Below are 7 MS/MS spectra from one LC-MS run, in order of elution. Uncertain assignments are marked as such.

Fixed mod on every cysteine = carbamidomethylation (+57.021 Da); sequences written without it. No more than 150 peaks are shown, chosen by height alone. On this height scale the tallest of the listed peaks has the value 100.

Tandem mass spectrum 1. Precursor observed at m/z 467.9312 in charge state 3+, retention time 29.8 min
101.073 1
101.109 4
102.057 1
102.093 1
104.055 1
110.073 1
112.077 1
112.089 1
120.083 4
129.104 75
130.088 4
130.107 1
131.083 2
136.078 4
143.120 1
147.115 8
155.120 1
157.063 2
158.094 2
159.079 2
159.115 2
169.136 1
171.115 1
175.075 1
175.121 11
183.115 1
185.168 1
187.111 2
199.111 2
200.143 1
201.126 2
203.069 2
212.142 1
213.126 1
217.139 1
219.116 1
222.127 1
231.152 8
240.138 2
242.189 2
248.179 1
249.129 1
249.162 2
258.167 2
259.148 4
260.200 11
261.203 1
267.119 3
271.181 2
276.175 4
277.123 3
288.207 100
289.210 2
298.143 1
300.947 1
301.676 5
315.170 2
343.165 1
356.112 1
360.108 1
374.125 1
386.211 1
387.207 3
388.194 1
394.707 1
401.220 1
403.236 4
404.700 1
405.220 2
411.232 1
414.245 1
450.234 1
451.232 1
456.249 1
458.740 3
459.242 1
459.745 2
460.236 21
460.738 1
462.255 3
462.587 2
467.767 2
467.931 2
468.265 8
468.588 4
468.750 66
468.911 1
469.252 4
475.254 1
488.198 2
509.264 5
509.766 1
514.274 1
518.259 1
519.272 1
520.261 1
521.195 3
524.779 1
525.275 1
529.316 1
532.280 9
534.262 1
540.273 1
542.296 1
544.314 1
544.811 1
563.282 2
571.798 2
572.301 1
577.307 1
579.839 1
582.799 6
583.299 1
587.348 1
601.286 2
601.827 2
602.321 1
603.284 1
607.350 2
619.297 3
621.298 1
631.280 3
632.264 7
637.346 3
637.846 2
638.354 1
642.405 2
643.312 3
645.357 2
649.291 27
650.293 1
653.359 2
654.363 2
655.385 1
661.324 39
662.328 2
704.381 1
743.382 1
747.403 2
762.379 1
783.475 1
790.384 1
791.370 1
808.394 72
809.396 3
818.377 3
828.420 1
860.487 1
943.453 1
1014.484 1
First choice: KAN[Deamidated]VQIKDEDLK
Estimated probability: 90%
Alternatives: -
Calculated monoisotopic mass: 1400.7511 Da | Mass error: +14.7 ppm | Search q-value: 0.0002 | Neutral mass: 1400.772 Da | Residues whose order the peaks leave open: D8-E9
Explained peaks:
mz,ion
129.104,y_1-18
260.200,y_2
147.115,y_1
101.109,a_1
130.088,y_1-17
637.346,y_11^2
619.297,y_5
462.255,p-17^3
601.827,y_10^2
571.798,b_10^2
315.170,b_3
462.587,p-17^3 iso1
242.189,y_2-18
467.931,p^3
637.846,y_11^2 iso1
747.403,y_6
563.282,b_10-17^2
199.111,b_4-17^2
601.286,y_5-18
261.203,y_2 iso1
655.385,b_6
544.314,y_9^2
783.475,b_7
101.073,immonium Q
200.143,b_2
860.487,y_7
572.301,b_10^2 iso1
525.275,b_5-17
514.274,b_9^2
542.296,b_5
544.811,y_9^2 iso1
130.107,y_1-18 iso1
638.354,y_11^2 iso2
102.057,immonium E
183.115,b_2-17
414.245,b_4
298.143,b_3-17

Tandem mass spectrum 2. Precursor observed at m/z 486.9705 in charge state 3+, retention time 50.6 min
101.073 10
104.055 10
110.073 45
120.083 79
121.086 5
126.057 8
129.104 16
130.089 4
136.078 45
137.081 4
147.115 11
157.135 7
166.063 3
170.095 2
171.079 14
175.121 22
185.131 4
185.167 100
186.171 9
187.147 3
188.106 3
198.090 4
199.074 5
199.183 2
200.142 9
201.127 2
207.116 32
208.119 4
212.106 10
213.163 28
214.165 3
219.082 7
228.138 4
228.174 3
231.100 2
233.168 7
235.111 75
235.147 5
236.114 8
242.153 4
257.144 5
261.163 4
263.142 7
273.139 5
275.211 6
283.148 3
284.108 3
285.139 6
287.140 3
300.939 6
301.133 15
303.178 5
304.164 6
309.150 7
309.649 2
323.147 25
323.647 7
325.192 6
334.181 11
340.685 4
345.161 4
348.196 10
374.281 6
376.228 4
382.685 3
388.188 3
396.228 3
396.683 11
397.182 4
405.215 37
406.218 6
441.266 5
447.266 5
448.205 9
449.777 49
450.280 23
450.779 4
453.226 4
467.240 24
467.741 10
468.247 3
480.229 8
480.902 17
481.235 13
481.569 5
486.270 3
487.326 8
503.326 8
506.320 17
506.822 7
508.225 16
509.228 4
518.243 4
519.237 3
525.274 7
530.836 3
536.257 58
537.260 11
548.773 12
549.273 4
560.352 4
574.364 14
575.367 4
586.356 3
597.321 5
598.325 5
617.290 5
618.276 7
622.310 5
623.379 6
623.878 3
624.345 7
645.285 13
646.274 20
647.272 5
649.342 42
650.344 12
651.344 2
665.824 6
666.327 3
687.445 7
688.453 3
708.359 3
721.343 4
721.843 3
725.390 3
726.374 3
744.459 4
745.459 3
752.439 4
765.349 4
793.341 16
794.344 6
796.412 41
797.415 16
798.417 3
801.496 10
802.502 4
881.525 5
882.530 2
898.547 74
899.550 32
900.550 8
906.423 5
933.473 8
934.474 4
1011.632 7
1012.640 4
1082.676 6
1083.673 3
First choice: LVYALPNLAEVKK at M+1
Estimated probability: 99%
Alternatives: -
Calculated monoisotopic mass: 1456.8654 Da | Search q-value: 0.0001 | Neutral mass: 1457.890 Da (M+1 peak) | Residues whose order the peaks leave open: L1-V2
Explained peaks:
mz,ion
185.167,a_2
898.547,y_8
449.777,y_8^2
136.078,immonium Y
899.550,y_8 iso1
213.163,b_2
450.280,y_8^2 iso1
506.320,y_9^2
129.104,y_1-18
574.364,y_5
334.181,int VYA
147.115,y_1
348.196,int YAL
801.496,y_7
186.171,a_2 iso1
900.550,y_8 iso2
503.326,y_4
624.345,int PNLAEV
1011.632,y_9
506.822,y_9^2 iso1
525.274,int PNLAE
687.445,y_6
325.192,int LPN
275.211,y_2
1082.676,y_10
374.281,y_3
447.266,b_4
441.266,y_8-17^2
881.525,y_8-17
137.081,immonium Y iso1
450.779,y_8^2 iso2
130.089,y_1-17
1012.640,y_9 iso1
575.367,y_5 iso1
560.352,b_5
376.228,b_3
802.502,y_7 iso1
1083.673,y_10 iso1
214.165,b_2 iso1
688.453,y_6 iso1
396.228,int ALPN
882.530,y_8-17 iso1

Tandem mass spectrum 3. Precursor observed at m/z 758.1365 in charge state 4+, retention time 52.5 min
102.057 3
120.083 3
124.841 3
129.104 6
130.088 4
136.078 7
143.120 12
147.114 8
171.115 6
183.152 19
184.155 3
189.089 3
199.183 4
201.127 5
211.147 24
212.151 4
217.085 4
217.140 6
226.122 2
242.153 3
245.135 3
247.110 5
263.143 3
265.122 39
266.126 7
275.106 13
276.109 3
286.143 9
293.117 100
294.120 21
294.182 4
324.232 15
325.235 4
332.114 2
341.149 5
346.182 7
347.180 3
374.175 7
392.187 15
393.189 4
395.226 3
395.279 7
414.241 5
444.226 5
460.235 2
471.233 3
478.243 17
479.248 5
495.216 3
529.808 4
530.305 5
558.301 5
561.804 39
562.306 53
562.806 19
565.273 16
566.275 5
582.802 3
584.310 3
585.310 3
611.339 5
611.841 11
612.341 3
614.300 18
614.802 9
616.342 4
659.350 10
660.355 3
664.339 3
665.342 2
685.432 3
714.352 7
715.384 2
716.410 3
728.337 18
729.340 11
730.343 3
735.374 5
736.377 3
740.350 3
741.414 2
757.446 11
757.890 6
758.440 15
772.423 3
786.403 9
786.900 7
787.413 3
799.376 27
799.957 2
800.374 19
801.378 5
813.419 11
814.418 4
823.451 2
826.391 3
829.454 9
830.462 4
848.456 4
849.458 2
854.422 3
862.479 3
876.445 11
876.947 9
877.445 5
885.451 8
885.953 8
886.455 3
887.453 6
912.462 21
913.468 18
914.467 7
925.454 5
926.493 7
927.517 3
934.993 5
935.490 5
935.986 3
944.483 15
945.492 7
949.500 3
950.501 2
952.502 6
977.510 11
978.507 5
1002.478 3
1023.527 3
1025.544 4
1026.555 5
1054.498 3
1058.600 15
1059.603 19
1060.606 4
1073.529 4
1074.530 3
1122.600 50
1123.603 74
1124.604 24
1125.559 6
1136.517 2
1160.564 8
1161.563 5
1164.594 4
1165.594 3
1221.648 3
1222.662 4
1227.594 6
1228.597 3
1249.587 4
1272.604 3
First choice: KGLDGENVLGMAKEEPTVSEDGLTYTFK at M+1
Estimated probability: 99%
Alternatives: -
Calculated monoisotopic mass: 3027.4747 Da | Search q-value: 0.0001 | Neutral mass: 3028.517 Da (M+1 peak) | Residues whose order the peaks leave open: K1-D4, G5-N7, G10-E15, P16-T17
Explained peaks:
mz,ion
912.462,b_26^3
944.483,y_8
813.419,b_8
876.445,b_17-18^2
659.350,y_5
876.947,b_17-18^2 iso1
829.454,y_7
786.403,b_15^2
885.953,b_17^2 iso1
885.451,b_17^2
147.114,y_1
1160.564,y_10
926.493,b_9
136.078,immonium Y
786.900,b_15^2 iso1
714.352,b_7
945.492,y_8 iso1
129.104,y_1-18
1227.594,b_24-17^2
414.241,b_4
935.490,b_18^2 iso1
1161.563,y_10 iso1
558.301,y_4
877.445,b_17-18^2 iso2
934.993,b_18^2
814.418,b_8 iso1
830.462,y_7 iso1
130.088,y_1-17
294.182,y_2
1073.529,y_9
120.083,immonium F
584.310,b_12-18^2
772.423,y_6
102.057,immonium E
935.986,b_18^2 iso2
660.355,y_5 iso1
395.226,y_3
1074.530,y_9 iso1
886.455,b_17^2 iso2

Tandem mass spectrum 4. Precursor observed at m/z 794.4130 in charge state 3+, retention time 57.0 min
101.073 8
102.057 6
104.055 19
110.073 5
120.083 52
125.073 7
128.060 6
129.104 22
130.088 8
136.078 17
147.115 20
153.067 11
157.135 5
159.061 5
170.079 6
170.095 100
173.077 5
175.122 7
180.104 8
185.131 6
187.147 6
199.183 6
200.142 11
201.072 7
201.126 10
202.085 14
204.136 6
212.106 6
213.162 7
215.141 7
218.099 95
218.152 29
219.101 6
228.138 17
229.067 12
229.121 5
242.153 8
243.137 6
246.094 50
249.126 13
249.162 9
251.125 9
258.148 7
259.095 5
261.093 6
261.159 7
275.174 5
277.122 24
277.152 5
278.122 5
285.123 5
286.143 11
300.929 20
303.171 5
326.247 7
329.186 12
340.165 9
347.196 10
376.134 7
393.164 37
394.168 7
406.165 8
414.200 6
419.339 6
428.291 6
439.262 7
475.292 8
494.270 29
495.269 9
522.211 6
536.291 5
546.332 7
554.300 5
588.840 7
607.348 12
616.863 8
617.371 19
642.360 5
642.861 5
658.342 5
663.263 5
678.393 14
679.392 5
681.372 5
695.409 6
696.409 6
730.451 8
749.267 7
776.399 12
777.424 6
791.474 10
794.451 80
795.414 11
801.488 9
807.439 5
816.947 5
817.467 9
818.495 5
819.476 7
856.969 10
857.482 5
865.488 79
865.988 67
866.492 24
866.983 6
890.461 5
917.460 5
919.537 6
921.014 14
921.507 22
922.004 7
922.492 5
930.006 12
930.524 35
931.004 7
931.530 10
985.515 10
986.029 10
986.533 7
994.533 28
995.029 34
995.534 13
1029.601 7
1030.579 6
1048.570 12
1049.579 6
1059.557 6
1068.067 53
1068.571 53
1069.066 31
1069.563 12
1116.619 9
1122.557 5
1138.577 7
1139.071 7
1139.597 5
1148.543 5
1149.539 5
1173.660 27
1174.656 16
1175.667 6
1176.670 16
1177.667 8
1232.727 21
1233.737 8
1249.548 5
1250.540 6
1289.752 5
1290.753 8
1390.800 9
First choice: NMFEEPNQTIKEQIAIFEAK at M+1
Estimated probability: 50%
Alternatives: NMFEEPNQTLKEQIAIFEAK at M+1 (prob. 50%)
Mass alone cannot separate the I and L versions.
Neutral mass: 2380.217 Da (M+1 peak)
Explained peaks (best match):
mz,ion
218.099,a_2
865.488,y_15^2
865.988,y_15^2 iso1
1068.067,y_18^2
1068.571,y_18^2 iso1
120.083,immonium F
246.094,b_2
393.164,b_3
995.029,y_17^2 iso1
1069.066,y_18^2 iso2
494.270,y_4
218.152,y_2
994.533,y_17^2
866.492,y_15^2 iso2
277.122,int FE
921.507,y_16-17^2
129.104,y_1-18
147.115,y_1
104.055,immonium M
1176.670,y_10
921.014,y_16-18^2
678.393,y_6
995.534,y_17^2 iso2
249.126,int FE-28
1069.563,y_18^2 iso3
1048.570,y_9
329.186,y_3-18
930.006,y_16^2
229.067,b_2-17
607.348,y_5
200.142,y_2-18
986.029,y_17-17^2
201.126,y_2-17
856.969,y_15-17^2
985.515,y_17-18^2
347.196,y_3
791.474,y_7
340.165,int PNQ
1390.800,y_12
495.269,y_4 iso1
1177.667,y_10 iso1
130.088,y_1-17
406.165,int FEE
1290.753,y_11 iso1
242.153,int QI
101.073,immonium Q
258.148,int KE
215.141,int TI
394.168,b_3 iso1
376.134,b_3-17
922.004,y_16-17^2 iso1
588.840,y_10^2
986.533,y_17-17^2 iso1
1059.557,y_18-17^2
1030.579,y_9-18
219.101,a_2 iso1
187.147,int TI-28
102.057,immonium E
1049.579,y_9 iso1
522.211,b_4
919.537,y_8
212.106,int PN
185.131,int IA
816.947,y_14^2
1289.752,y_11
679.392,y_6 iso1
157.135,int IA-28
259.095,int EE
554.300,int PNQTI

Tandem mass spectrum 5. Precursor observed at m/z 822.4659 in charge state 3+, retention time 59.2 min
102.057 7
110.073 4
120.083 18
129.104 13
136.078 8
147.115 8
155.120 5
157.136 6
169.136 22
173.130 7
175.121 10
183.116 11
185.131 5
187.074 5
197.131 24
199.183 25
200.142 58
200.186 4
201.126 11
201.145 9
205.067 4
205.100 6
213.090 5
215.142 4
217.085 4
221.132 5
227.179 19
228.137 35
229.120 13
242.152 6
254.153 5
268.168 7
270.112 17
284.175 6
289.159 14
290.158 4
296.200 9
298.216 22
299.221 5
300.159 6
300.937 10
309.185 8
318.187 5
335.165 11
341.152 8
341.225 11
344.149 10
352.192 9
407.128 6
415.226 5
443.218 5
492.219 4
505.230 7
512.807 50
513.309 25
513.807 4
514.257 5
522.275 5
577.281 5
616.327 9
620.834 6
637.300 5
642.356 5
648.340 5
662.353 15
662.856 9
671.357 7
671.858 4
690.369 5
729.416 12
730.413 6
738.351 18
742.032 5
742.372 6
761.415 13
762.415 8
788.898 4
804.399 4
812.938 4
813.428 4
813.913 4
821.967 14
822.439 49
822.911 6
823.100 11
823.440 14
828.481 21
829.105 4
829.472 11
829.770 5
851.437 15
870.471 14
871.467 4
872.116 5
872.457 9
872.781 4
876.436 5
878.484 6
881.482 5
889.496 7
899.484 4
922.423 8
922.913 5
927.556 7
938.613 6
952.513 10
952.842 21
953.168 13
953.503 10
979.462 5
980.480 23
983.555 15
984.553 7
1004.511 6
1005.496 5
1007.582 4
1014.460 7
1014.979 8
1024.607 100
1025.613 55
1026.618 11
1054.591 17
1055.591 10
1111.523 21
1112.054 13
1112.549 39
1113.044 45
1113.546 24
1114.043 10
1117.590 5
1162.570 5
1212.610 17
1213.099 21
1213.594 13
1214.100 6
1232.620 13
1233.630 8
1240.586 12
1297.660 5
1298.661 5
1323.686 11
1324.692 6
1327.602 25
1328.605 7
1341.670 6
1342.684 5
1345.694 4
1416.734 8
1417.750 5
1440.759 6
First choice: LDDVAKEVLAGETVPVVLNAFHK at M+1
Estimated probability: 99%
Alternatives: -
Calculated monoisotopic mass: 2463.3373 Da | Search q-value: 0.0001 | Neutral mass: 2464.376 Da (M+1 peak) | Residues whose order the peaks leave open: L1-D2, E7-V8, G11-E12, N19-F21
Explained peaks:
mz,ion
1024.607,y_9
1025.613,y_9 iso1
512.807,y_9^2
513.309,y_9^2 iso1
828.481,y_7
120.083,immonium F
1054.591,b_10
662.353,b_13-18^2
983.555,b_9
870.471,b_8
129.104,y_1-18
229.120,b_2
729.416,y_6
341.225,int VLAG
1323.686,b_13-18
1026.618,y_9 iso2
201.126,a_2
344.149,b_3
1055.591,b_10 iso1
296.200,int VPV
662.856,b_13-18^2 iso1
616.327,y_5
147.115,y_1
927.556,y_8
671.357,b_13^2
984.553,b_9 iso1
102.057,immonium E
242.152,int LAG
1324.692,b_13-18 iso1
620.834,b_12^2
730.413,y_6 iso1
284.175,y_2
1440.759,b_14
415.226,a_4
443.218,b_4
642.356,b_6
514.257,b_5
671.858,b_13^2 iso1
513.807,y_9^2 iso2
1007.582,y_9-17
871.467,b_8 iso1
110.073,immonium H

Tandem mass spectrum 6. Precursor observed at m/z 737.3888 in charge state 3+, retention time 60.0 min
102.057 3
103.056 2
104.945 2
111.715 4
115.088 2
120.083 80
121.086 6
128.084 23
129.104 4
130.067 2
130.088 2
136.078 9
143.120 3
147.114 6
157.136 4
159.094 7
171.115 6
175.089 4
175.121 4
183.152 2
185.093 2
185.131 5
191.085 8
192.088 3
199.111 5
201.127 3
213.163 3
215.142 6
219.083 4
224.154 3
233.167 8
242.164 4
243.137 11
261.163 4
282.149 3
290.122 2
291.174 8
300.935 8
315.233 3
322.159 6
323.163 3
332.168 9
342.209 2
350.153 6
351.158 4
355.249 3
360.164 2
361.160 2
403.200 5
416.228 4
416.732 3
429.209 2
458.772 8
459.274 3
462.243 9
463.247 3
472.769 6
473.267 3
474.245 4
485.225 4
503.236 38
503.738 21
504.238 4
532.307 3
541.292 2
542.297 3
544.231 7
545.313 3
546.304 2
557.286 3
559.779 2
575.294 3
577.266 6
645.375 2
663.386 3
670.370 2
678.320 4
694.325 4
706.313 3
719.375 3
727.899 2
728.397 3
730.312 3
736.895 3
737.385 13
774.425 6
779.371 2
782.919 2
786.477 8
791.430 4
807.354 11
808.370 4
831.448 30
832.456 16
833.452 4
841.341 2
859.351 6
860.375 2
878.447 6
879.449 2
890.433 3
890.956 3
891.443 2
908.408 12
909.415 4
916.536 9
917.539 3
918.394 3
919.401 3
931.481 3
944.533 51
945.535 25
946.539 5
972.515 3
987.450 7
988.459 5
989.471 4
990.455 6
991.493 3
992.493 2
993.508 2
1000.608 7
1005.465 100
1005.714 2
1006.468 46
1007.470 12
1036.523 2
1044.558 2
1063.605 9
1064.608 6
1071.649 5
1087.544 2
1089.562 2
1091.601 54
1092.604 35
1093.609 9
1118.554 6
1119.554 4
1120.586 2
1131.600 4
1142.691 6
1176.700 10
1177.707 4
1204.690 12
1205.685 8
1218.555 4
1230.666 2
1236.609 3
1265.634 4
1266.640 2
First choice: VRELFEGIFIPTTEDWEK at M+1
Estimated probability: 99%
Alternatives: -
Calculated monoisotopic mass: 2208.1103 Da | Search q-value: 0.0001 | Neutral mass: 2209.145 Da (M+1 peak) | Residues whose order the peaks leave open: V1-F5, W16-E17
Explained peaks:
mz,ion
1005.465,y_8
120.083,immonium F
1091.601,b_9
944.533,b_8
1006.468,y_8 iso1
503.236,y_8^2
1092.604,b_9 iso1
831.448,b_7
945.535,b_8 iso1
503.738,y_8^2 iso1
832.456,b_7 iso1
1204.690,b_10
1007.470,y_8 iso2
908.408,y_7
243.137,int EL
807.354,y_6
1176.700,a_10
462.243,y_3
1093.609,b_9 iso2
916.536,a_8
1063.605,a_9
1205.685,b_10 iso1
233.167,int LF-28
544.231,int PTTED
987.450,y_8-18
159.094,immonium W
774.425,b_6
215.142,int EL-28
577.266,y_4
147.114,y_1
121.086,immonium F iso1
472.769,b_8^2
1064.608,a_9 iso1
1118.554,y_9
171.115,int GI
988.459,y_8-18 iso1
946.539,b_8 iso2
199.111,int PT
504.238,y_8^2 iso2
129.104,y_1-18
989.471,y_8-18 iso2
1119.554,y_9 iso1
1177.707,a_10 iso1
909.415,y_7 iso1
1265.634,y_10
833.452,b_7 iso2
416.228,b_7^2
261.163,int LF
730.312,int PTTEDW
706.313,y_5
102.057,immonium E
917.539,a_8 iso1
143.120,int GI-28
473.267,b_8^2 iso1
416.732,b_7^2 iso1
463.247,y_3 iso1
645.375,b_5
1266.640,y_10 iso1
130.088,y_1-17
130.067,y_2-17^2
559.779,y_9^2
546.304,b_9^2

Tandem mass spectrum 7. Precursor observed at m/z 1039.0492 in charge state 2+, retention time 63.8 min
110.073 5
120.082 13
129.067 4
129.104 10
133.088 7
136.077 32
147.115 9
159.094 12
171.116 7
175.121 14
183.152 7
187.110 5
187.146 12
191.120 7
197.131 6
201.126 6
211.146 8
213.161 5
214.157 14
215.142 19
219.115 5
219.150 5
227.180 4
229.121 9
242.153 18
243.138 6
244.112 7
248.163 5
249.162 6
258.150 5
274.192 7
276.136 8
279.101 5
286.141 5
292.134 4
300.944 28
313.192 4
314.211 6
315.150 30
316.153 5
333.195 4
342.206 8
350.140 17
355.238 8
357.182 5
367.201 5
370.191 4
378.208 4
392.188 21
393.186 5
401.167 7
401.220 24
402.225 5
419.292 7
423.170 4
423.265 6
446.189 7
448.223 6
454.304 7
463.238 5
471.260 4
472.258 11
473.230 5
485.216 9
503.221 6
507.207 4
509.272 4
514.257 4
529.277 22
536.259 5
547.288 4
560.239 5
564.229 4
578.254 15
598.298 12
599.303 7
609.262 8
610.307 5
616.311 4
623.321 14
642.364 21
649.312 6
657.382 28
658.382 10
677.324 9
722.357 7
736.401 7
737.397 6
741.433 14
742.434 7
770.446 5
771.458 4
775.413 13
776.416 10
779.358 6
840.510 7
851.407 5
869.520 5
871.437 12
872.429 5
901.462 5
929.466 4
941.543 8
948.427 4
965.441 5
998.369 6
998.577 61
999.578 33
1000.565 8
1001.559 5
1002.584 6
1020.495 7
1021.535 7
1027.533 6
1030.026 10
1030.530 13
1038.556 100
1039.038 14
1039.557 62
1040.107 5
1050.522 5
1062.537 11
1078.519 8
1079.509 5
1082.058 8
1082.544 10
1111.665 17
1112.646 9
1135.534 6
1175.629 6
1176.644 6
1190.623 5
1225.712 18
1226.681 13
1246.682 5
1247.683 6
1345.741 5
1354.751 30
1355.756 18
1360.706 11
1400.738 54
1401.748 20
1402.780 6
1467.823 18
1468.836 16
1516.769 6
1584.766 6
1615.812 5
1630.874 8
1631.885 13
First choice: WGAMYLENIGTVVLGAPER at M+1
Estimated probability: 99%
Alternatives: -
Calculated monoisotopic mass: 2075.0510 Da | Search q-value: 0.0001 | Neutral mass: 2076.084 Da (M+1 peak) | Residues whose order the peaks leave open: W1-G2, P17-E18
Explained peaks:
mz,ion
998.577,y_10
999.578,y_10 iso1
136.077,immonium Y
1354.751,y_13
315.150,b_3
401.220,y_3
529.277,y_5
642.364,y_6
1225.712,y_12
1467.823,y_14
1355.756,y_13 iso1
242.153,int LGA
1111.665,y_11
1468.836,y_14 iso1
741.433,y_7
175.121,y_1
1030.530,p-17^2 iso1
1631.885,y_15 iso1
159.094,immonium W
472.258,y_4
1030.026,p-17^2
609.262,b_5
1630.874,y_15
941.543,y_9
1078.519,b_9
840.510,y_8
244.112,b_2
722.357,b_6
446.189,b_4
742.434,y_7 iso1
1135.534,b_10
1050.522,a_9
965.441,b_8
402.225,y_3 iso1
357.182,int LEN
316.153,b_3 iso1
258.150,int GTV

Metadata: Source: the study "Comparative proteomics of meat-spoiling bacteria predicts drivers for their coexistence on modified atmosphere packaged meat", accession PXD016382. Experimental condition: material: bacterial cells; medium: meat simulation medium; time: exponential growth phase. Proteins were digested with trypsin. Instrument = Q Exactive HF-X; fragmentation = HCD.